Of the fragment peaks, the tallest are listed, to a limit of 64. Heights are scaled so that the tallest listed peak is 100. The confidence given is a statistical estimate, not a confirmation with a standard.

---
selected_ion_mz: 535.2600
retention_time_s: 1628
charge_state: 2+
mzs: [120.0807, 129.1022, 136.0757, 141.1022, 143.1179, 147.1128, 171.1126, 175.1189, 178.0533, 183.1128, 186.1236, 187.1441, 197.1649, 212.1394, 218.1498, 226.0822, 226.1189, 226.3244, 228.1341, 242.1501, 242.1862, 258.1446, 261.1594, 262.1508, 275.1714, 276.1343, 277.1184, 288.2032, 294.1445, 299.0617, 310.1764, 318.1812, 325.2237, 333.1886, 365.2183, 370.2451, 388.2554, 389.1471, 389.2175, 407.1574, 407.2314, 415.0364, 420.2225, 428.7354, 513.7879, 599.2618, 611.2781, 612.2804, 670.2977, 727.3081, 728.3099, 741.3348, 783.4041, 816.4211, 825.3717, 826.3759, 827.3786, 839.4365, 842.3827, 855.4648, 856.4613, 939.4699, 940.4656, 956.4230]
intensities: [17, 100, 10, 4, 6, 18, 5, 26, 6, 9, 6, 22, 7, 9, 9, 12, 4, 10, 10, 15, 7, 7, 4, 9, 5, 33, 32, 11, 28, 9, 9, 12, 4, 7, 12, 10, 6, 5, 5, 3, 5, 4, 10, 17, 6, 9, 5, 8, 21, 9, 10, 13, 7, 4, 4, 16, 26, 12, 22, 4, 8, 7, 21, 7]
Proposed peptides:
* LNTAAC(+57.02)TYR: 99%
Formula: C44H72N14O15S | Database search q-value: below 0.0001 | From protein: RIMS-binding protein 2 (Rimbp2, Q9JIR1) | Position in protein: 354-362
Ions assigned: 175.12 [y1 +R], 599.26 [y4 +C(+57.02)TY], 670.30 [y5 +A], 741.33 [y6 +A], 842.38 [y7 +T], 956.42 [y8 +N], 228.13 [b2 +LN], 136.08 [immonium Y]

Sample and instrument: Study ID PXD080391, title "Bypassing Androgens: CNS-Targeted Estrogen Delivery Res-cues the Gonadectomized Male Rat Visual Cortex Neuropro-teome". The specimen is from Rattus norvegicus. Experimental condition: strain: Brown Norway; material: visual cortex; treatment: orchiectomy. Peptides were generated by digestion with trypsin. Tandem mass spectra were obtained on Orbitrap Exploris 480.